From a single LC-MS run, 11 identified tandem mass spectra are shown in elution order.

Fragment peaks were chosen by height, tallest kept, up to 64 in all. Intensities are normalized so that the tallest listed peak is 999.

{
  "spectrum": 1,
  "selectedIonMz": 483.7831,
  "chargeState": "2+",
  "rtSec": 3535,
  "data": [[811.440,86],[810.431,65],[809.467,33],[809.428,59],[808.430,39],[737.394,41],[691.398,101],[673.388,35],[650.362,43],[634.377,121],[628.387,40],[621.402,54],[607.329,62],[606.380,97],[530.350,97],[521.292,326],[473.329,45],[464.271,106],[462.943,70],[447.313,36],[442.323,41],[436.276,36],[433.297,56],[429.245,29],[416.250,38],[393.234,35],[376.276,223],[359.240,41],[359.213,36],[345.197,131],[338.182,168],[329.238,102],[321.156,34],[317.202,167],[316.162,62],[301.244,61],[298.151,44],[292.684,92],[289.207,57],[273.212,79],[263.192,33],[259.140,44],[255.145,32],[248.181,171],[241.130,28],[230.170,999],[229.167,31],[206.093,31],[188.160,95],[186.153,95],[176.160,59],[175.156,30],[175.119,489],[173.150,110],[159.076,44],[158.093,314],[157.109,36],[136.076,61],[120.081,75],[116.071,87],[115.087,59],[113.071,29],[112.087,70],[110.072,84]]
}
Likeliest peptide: [+229.1629]-SFGLGTR
Confidence in the match: high, 98%
Modified residues: a TMT 6/10/11-plex tag on the N-terminus | Elemental formula: C40[13C]4H72N11[15N]O12 | Calculated monoisotopic mass: 965.5497 Da | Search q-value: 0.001 | Order not fixed by the main ion series: none
Marked peaks: [(112.087, "R-NH3 immonium"), (120.081, "F immonium"), (157.109, "y1-H2O"), (158.093, "y1-NH3"), (175.119, "y1"), (230.170, "whole tag"), (259.140, "y2-NH3"), (289.207, "a1"), (316.162, "y3-NH3"), (317.202, "b1"), (429.245, "y4-NH3"), (436.276, "a2"), (464.271, "b2"), (521.292, "b3"), (606.380, "a4"), (634.377, "b4"), (650.362, "y6"), (673.388, "b5-H2O"), (691.398, "b5")]

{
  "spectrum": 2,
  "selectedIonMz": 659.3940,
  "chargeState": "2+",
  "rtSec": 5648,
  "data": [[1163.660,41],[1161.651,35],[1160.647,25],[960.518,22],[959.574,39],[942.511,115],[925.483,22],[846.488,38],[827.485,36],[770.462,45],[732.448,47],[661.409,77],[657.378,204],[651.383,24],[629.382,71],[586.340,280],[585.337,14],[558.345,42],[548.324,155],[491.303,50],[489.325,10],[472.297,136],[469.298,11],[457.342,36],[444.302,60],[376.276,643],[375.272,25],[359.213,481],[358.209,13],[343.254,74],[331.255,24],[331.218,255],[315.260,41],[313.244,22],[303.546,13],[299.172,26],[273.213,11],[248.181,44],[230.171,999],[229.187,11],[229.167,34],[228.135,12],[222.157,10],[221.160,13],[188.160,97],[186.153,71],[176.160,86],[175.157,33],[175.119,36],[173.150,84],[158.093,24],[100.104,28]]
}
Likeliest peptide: [+229.1629]-ELNALGDK[+229.1629]
Confidence in the match: high, 99%
Modified residues: a TMT 6/10/11-plex tag on the N-terminus and a TMT 6/10/11-plex tag on K8 | Elemental formula: C52[13C]8H102N12[15N]2O18 | Calculated monoisotopic mass: 1316.7706 Da | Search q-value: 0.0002 | Order not fixed by the main ion series: none
Marked peaks: [(228.135, "int LN"), (230.171, "whole tag"), (299.172, "int LNA"), (331.218, "a1"), (358.209, "y5-NH3^2+"), (359.213, "b1"), (376.276, "y1"), (444.302, "a2"), (472.297, "b2"), (491.303, "y2"), (548.324, "y3"), (558.345, "a3"), (586.340, "b3"), (629.382, "a4"), (657.378, "b4"), (661.409, "y4"), (732.448, "y5"), (770.462, "b5"), (827.485, "b6"), (846.488, "y6"), (925.483, "b7-NH3"), (942.511, "b7"), (959.574, "y7")]

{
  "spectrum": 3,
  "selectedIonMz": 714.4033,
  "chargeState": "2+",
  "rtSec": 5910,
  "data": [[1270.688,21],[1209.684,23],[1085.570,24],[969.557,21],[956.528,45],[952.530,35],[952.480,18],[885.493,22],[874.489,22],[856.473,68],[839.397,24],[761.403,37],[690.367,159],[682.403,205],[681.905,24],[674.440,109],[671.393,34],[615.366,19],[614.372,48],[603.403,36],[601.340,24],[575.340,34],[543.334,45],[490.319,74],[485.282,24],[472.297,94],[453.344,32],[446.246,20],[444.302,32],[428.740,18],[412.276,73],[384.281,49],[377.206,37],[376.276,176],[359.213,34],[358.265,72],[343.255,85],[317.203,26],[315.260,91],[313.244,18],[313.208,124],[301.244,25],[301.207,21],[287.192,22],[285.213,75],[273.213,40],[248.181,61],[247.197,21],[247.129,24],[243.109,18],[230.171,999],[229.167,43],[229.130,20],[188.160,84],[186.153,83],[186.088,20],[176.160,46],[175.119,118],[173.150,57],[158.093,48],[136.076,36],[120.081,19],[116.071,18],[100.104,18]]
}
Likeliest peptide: [+229.1629]-M[+15.9949]VYDALNK[+229.1629]
Confidence in the match: fairly high, 90%
Modified residues: a TMT 6/10/11-plex tag on the N-terminus, oxidation on M1 and a TMT 6/10/11-plex tag on K8 | Elemental formula: C58[13C]8H108N12[15N]2O18S | Calculated monoisotopic mass: 1426.7896 Da | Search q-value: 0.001 | Order not fixed by the main ion series: Y3-D4
Marked peaks: [(136.076, "Y immonium"), (230.171, "whole tag"), (358.265, "y1-H2O"), (376.276, "y1"), (377.206, "b1"), (412.276, "b2-CH4SO"), (490.319, "y2"), (575.340, "b3-CH4SO"), (603.403, "y3"), (674.440, "y4"), (682.403, "parent-CH4SO^2+"), (690.367, "b4-CH4SO"), (761.403, "b5-CH4SO"), (874.489, "b6-CH4SO"), (952.530, "y6")]

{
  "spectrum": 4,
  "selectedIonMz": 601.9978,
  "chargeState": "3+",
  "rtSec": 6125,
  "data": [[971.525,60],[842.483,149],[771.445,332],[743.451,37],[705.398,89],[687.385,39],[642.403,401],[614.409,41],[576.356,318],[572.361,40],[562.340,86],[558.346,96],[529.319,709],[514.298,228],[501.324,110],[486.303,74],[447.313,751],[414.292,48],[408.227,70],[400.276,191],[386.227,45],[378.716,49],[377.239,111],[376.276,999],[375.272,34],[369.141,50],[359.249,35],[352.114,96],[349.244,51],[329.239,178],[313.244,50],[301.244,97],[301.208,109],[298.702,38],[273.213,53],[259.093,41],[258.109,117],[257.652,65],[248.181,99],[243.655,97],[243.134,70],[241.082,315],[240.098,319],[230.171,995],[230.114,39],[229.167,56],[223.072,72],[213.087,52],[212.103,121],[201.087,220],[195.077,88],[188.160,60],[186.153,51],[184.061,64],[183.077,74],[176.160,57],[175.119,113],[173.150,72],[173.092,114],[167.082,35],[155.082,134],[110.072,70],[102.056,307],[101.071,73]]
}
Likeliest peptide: [+229.1629]-VAEIEAEQEEAK[+229.1629]
Confidence in the match: high, 99%
Modified residues: a TMT 6/10/11-plex tag on the N-terminus and a TMT 6/10/11-plex tag on K12 | Elemental formula: C72[13C]8H132N16[15N]2O28 | Calculated monoisotopic mass: 1802.9668 Da | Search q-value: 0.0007 | Order not fixed by the main ion series: none
Marked peaks: [(101.071, "Q immonium"), (102.056, "E immonium"), (173.092, "int AE-CO"), (183.077, "int AE-H2O"), (201.087, "int AE"), (230.114, "int EQ-CO"), (230.171, "whole tag"), (240.098, "int EQ-H2O"), (241.082, "int EE-H2O"), (243.134, "int EI"), (258.109, "int EQ"), (259.093, "int EE"), (301.244, "a1"), (329.239, "b1"), (359.249, "y1-NH3"), (376.276, "y1"), (400.276, "b2"), (408.227, "y5-H2O^2+"), (447.313, "y2"), (501.324, "a3"), (529.319, "b3"), (558.346, "y3-H2O"), (576.356, "y3"), (614.409, "a4"), (642.403, "b4"), (687.385, "y4-H2O"), (705.398, "y4"), (743.451, "a5"), (771.445, "b5"), (842.483, "b6"), (971.525, "b7")]

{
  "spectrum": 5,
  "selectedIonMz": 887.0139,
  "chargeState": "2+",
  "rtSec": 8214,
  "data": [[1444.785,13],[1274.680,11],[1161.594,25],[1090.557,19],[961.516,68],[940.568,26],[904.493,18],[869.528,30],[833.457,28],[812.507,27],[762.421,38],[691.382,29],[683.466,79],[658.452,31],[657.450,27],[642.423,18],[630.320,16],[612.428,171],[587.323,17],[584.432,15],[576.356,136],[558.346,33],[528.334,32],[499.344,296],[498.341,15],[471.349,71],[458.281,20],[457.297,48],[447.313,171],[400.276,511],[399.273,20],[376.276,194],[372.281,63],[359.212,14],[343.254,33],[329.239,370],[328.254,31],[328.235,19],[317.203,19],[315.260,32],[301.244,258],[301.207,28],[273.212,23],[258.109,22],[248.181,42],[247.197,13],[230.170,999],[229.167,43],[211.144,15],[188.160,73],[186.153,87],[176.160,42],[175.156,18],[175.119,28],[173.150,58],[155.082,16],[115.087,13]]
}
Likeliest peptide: [+229.1629]-VAVLAEGAAADEAK[+229.1629]
Confidence in the match: high, 99%
Modified residues: a TMT 6/10/11-plex tag on the N-terminus and a TMT 6/10/11-plex tag on K14 | Elemental formula: C72[13C]8H135N17[15N]2O25 | Calculated monoisotopic mass: 1772.0086 Da | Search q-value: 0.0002 | Order not fixed by the main ion series: none
Marked peaks: [(230.170, "whole tag"), (258.109, "int AEG"), (301.244, "a1"), (329.239, "b1"), (372.281, "a2"), (376.276, "y1"), (400.276, "b2"), (447.313, "y2"), (471.349, "a3"), (499.344, "b3"), (558.346, "y3-H2O"), (576.356, "y3"), (584.432, "a4"), (612.428, "b4"), (683.466, "b5"), (691.382, "y4"), (762.421, "y5"), (812.507, "b6"), (833.457, "y6"), (869.528, "b7"), (904.493, "y7"), (940.568, "b8"), (961.516, "y8"), (1090.557, "y9"), (1161.594, "y10"), (1274.680, "y11"), (1444.785, "y13")]

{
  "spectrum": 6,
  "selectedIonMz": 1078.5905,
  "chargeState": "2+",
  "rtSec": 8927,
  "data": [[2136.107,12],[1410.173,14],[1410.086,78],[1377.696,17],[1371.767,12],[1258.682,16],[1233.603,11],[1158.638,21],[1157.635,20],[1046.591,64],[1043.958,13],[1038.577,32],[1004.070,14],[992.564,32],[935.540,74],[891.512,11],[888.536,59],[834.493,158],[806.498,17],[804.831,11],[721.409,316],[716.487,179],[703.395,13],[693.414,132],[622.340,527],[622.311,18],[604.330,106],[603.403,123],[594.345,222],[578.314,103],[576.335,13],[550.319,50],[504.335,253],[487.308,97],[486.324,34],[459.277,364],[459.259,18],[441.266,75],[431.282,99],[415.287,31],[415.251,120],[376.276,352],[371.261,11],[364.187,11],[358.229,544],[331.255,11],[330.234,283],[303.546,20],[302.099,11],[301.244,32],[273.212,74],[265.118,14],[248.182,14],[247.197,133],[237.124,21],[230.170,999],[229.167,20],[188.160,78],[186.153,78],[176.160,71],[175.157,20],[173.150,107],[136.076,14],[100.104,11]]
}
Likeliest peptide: [+229.1629]-QTYVLTGM[+15.9949]EGDLVQK[+229.1629]
Confidence in the match: high, 99%
Modified residues: a TMT 6/10/11-plex tag on the N-terminus, oxidation on M8 and a TMT 6/10/11-plex tag on K15 | Elemental formula: C89[13C]8H160N20[15N]2O30S | Calculated monoisotopic mass: 2155.1601 Da | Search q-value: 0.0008 | Order not fixed by the main ion series: M8-E9, G10-D11
Marked peaks: [(136.076, "Y immonium"), (230.170, "whole tag"), (237.124, "int TY-CO"), (265.118, "int TY"), (302.099, "int EGD"), (330.234, "a1"), (358.229, "b1"), (364.187, "int TYV"), (376.276, "y1"), (431.282, "a2"), (441.266, "b2-H2O"), (459.277, "b2"), (486.324, "y2-H2O"), (487.308, "y2-NH3"), (504.335, "y2"), (594.345, "a3"), (603.403, "y3"), (604.330, "b3-H2O"), (622.340, "b3"), (693.414, "a4"), (703.395, "b4-H2O"), (716.487, "y4"), (721.409, "b4"), (806.498, "a5"), (834.493, "b5"), (888.536, "y6"), (935.540, "b6"), (992.564, "b7"), (1046.591, "parent-CH4SO^2+"), (1157.635, "y9-CH4SO"), (1158.638, "y9-CH4SO 13C"), (1258.682, "y10-CH4SO"), (1371.767, "y11-CH4SO")]

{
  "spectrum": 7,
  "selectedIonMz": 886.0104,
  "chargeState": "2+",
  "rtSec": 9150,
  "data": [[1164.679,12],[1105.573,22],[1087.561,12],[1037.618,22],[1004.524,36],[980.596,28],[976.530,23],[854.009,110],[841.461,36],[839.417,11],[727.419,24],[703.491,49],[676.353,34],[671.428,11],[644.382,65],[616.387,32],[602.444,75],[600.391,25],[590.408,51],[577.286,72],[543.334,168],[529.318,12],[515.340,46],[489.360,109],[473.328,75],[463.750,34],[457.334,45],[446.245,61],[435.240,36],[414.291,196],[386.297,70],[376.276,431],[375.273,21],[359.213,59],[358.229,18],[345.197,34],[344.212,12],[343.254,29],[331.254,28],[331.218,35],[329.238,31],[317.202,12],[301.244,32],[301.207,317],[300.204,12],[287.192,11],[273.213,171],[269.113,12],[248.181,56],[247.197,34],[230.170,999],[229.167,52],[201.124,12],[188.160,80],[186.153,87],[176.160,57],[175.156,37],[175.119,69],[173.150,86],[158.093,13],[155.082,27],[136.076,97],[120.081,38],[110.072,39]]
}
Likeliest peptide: [+229.1629]-ALETM[+15.9949]NYTLIK[+229.1629]
Confidence in the match: high, 99%
Modified residues: a TMT 6/10/11-plex tag on the N-terminus, oxidation on M5 and a TMT 6/10/11-plex tag on K11 | Elemental formula: C74[13C]8H137N15[15N]2O23S | Calculated monoisotopic mass: 1770.0003 Da | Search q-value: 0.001 | Order not fixed by the main ion series: N6-Y7
Marked peaks: [(136.076, "Y immonium"), (230.170, "whole tag"), (273.213, "a1"), (301.207, "b1"), (376.276, "y1"), (386.297, "a2"), (414.291, "b2"), (489.360, "y2"), (515.340, "a3"), (543.334, "b3"), (602.444, "y3"), (616.387, "a4"), (644.382, "b4"), (703.491, "y4"), (727.419, "b5-CH4SO"), (841.461, "b6-CH4SO"), (854.009, "parent-CH4SO^2+"), (980.596, "y6"), (1004.524, "b7-CH4SO"), (1105.573, "b8-CH4SO"), (1164.679, "y8-CH4SO")]

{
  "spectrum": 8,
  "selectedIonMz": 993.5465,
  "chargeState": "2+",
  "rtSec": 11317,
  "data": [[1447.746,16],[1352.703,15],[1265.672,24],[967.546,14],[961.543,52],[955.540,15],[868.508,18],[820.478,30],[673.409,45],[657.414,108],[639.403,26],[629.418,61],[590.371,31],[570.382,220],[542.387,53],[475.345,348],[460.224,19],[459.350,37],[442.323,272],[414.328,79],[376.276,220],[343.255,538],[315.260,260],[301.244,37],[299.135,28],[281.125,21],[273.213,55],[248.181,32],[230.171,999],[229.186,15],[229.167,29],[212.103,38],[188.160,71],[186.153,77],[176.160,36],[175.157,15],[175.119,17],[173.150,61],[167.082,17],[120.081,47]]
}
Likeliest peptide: [+229.1629]-LVQSPNSFFM[+15.9949]DVK[+229.1629]
Confidence in the match: high, 99%
Modified residues: a TMT 6/10/11-plex tag on the N-terminus, oxidation on M10 and a TMT 6/10/11-plex tag on K13 | Elemental formula: C85[13C]8H146N18[15N]2O25S | Calculated monoisotopic mass: 1985.0698 Da | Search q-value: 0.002 | Order not fixed by the main ion series: P5-N6, F8-M10
Marked peaks: [(120.081, "F immonium"), (212.103, "int PN"), (230.171, "whole tag"), (281.125, "int SPN-H2O"), (299.135, "int SPN"), (315.260, "a1"), (343.255, "b1"), (376.276, "y1"), (414.328, "a2"), (442.323, "b2"), (475.345, "y2"), (542.387, "a3"), (570.382, "b3"), (590.371, "y3"), (629.418, "a4"), (639.403, "b4-H2O"), (657.414, "b4"), (673.409, "y4-CH4SO"), (820.478, "y5-CH4SO"), (868.508, "b6"), (955.540, "b7"), (961.543, "parent-CH4SO^2+"), (967.546, "y6-CH4SO"), (1265.672, "y9-CH4SO"), (1352.703, "y10-CH4SO"), (1447.746, "b11-CH4SO")]

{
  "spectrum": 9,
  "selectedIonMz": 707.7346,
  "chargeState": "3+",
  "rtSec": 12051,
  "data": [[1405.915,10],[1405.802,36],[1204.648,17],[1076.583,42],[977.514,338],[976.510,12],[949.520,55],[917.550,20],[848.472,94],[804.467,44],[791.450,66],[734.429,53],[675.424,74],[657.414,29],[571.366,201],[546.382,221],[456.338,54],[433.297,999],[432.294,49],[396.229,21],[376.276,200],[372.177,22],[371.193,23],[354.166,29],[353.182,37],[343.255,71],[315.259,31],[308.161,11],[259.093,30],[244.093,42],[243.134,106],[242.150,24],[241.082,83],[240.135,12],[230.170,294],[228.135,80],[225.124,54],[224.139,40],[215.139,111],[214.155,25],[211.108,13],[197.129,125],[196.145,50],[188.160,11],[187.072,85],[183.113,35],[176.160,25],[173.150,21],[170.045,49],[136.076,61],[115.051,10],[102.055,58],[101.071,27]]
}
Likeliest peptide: [+229.1629]-LLDYGGEVQLEEIGK[+229.1629]
Confidence in the match: high, 99%
Modified residues: a TMT 6/10/11-plex tag on the N-terminus and a TMT 6/10/11-plex tag on K15 | Elemental formula: C90[13C]8H159N19[15N]2O30 | Calculated monoisotopic mass: 2120.1771 Da | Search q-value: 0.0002 | Order not fixed by the main ion series: none
Marked peaks: [(101.071, "Q immonium"), (102.055, "E immonium"), (115.051, "int GG"), (136.076, "Y immonium"), (187.072, "int GE"), (214.155, "int QL-CO"), (215.139, "int LE-CO"), (225.124, "int LE-H2O"), (228.135, "int VQ"), (230.170, "whole tag"), (241.082, "int EE-H2O"), (242.150, "int QL"), (243.134, "int LE"), (244.093, "int GGE"), (259.093, "int EE"), (315.259, "a1"), (343.255, "b1"), (353.182, "int QLE-H2O"), (354.166, "int LEE-H2O"), (371.193, "int QLE"), (372.177, "int LEE"), (376.276, "y1"), (433.297, "y2"), (456.338, "b2"), (546.382, "y3"), (571.366, "b3"), (657.414, "y4-H2O"), (675.424, "y4"), (734.429, "b4"), (791.450, "b5"), (804.467, "y5"), (848.472, "b6"), (917.550, "y6"), (949.520, "a7"), (977.514, "b7"), (1076.583, "b8"), (1204.648, "b9")]

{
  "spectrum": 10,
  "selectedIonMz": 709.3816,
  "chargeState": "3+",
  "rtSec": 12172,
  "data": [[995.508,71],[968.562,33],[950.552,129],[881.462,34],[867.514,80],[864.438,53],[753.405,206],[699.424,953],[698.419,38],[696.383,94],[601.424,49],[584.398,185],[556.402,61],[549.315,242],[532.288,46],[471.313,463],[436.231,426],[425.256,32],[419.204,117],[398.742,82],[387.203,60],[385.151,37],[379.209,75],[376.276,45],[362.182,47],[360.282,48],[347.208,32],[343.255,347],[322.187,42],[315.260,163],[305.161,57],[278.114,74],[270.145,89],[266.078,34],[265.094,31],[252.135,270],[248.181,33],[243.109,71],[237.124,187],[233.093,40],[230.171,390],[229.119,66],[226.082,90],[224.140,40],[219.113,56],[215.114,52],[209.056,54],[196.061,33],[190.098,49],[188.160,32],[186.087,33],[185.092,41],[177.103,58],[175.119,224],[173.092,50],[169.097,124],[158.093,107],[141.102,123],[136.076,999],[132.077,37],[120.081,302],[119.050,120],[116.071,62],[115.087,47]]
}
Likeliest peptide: [+229.1629]-IQLDPATYNQGFIGGFR
Confidence in the match: high, 99%
Modified residues: a TMT 6/10/11-plex tag on the N-terminus | Elemental formula: C95[13C]4H149N24[15N]O27 | Calculated monoisotopic mass: 2125.1159 Da | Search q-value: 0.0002 | Order not fixed by the main ion series: P5-A6
Marked peaks: [(120.081, "F immonium"), (136.076, "Y immonium"), (141.102, "int PA-CO"), (158.093, "y1-NH3"), (169.097, "int PA"), (173.092, "int AT"), (175.119, "y1"), (186.087, "int QG"), (215.114, "int NQ-CO"), (229.119, "int LD"), (230.171, "whole tag"), (243.109, "int NQ"), (252.135, "int PAT-H2O"), (270.145, "int PAT"), (278.114, "int YN"), (305.161, "y2-NH3"), (315.260, "a1"), (322.187, "y2"), (343.255, "b1"), (362.182, "y3-NH3"), (379.209, "y3"), (419.204, "y4-NH3"), (436.231, "y4"), (471.313, "b2"), (532.288, "y5-NH3"), (549.315, "y5"), (556.402, "a3"), (584.398, "b3"), (696.383, "y6"), (699.424, "b4"), (753.405, "y7"), (864.438, "y8-NH3"), (867.514, "b6"), (881.462, "y8"), (950.552, "b7-H2O"), (968.562, "b7"), (995.508, "y9")]

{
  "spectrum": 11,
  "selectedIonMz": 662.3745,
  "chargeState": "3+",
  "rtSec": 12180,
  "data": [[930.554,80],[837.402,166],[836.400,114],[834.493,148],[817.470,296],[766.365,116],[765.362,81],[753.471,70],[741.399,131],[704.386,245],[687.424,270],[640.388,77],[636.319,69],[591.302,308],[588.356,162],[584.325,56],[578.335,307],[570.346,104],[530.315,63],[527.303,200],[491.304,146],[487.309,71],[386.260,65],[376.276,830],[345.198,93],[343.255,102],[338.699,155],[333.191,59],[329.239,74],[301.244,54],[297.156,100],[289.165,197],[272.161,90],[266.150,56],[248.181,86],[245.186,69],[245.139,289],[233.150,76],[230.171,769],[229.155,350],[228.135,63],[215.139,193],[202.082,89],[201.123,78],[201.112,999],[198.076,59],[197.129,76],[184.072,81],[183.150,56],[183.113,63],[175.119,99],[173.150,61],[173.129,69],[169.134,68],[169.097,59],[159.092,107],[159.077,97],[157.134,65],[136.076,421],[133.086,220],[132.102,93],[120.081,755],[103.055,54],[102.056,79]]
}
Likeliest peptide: [+229.1629]-VM[+15.9949]DIIINSLYSDK[+229.1629]
Confidence in the match: high, 99%
Modified residues: a TMT 6/10/11-plex tag on the N-terminus, oxidation on M2 and a TMT 6/10/11-plex tag on K13 | Elemental formula: C83[13C]8H151N17[15N]2O27S | Calculated monoisotopic mass: 1984.0957 Da | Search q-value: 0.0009 | Order not fixed by the main ion series: M2-D3, N7-L9
Marked peaks: [(136.076, "Y immonium"), (230.171, "whole tag"), (301.244, "a1"), (329.239, "b1"), (376.276, "y1"), (491.304, "y2"), (527.303, "b3-CH4SO"), (578.335, "y3"), (591.302, "b3"), (640.388, "b4-CH4SO"), (704.386, "b4"), (741.399, "y4"), (753.471, "b5-CH4SO"), (817.470, "b5"), (930.554, "b6")]

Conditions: Origin (species): Emiliania huxleyi. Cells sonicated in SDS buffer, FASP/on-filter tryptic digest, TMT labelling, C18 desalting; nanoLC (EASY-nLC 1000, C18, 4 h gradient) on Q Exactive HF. Digested with trypsin. Precursors were fragmented using HCD; instrument: Q Exactive HF.